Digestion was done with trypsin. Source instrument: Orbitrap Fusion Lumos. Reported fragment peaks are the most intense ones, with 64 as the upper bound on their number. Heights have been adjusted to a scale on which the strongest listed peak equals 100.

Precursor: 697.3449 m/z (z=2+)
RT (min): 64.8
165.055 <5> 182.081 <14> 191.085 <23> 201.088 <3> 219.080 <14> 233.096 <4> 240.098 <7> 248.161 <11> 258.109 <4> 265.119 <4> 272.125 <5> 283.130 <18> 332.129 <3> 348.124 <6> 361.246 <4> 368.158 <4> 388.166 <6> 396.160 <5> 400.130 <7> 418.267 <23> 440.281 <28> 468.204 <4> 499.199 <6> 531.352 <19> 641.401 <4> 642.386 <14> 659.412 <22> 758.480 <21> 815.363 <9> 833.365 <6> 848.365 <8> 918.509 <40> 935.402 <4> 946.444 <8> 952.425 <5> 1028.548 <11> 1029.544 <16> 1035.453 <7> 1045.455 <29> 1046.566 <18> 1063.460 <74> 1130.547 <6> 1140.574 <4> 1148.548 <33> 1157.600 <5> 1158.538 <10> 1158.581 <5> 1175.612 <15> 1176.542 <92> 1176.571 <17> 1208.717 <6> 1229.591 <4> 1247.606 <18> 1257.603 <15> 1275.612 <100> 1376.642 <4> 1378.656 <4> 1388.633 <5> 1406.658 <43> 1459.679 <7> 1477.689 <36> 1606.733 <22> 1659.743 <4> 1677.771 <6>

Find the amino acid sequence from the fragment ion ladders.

The precursor m/z of 697.3449 at charge 2+ translates to a neutral mass of 1392.675 Da.

y series (read from the C-terminus; start 19.018, water plus a proton):
y2 248.161: +229.143 = a mass that would fit K + T
y3 361.246: +113.085 = L/I
y4 418.267: +57.021 = G
y5 531.352: +113.085 = L/I
y6 659.412: +128.060 = Q
y7 758.480: +99.068 = V
y8 918.509: +160.029 = C(+57.02)
y9 1046.566: +128.057 = Q
y10 1175.612: +129.046 = E
What remains between the final y ion and the whole peptide (MH+)? 218.07 = a mass that would fit A + M(+15.99), or M + S

b ions read from the N-terminal end; the starting point is a proton (1.007):
b2 219.080: +218.073 = a mass that would fit A + M(+15.99), or M + S
b3 348.124: +129.044 = E

Combined: <218.073>EQC[Carbamidomethyl]VQLGL<229.143>. These steps give only the mass of each gap. I and L are not distinguished.

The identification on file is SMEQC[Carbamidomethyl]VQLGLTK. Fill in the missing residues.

218.073: SM, 218.073 by calculation
229.143: TK, 229.143 by calculation
Total: 1392.674 Da calculated, 1392.675 Da from the precursor.

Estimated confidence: 99%
Assignments:
918.509: y8
191.085: a2
418.267: y4
659.412: y6
758.480: y7
531.352: y5
1046.566: y9
1029.544: y9-NH3
1175.612: y10
642.386: y6-NH3
219.080: b2
248.161: y2
348.124: b3
388.166: int QC[Carbamidomethyl]V
1158.581: y10-NH3
1157.600: y10-H2O
361.246: y3
641.401: y6-H2O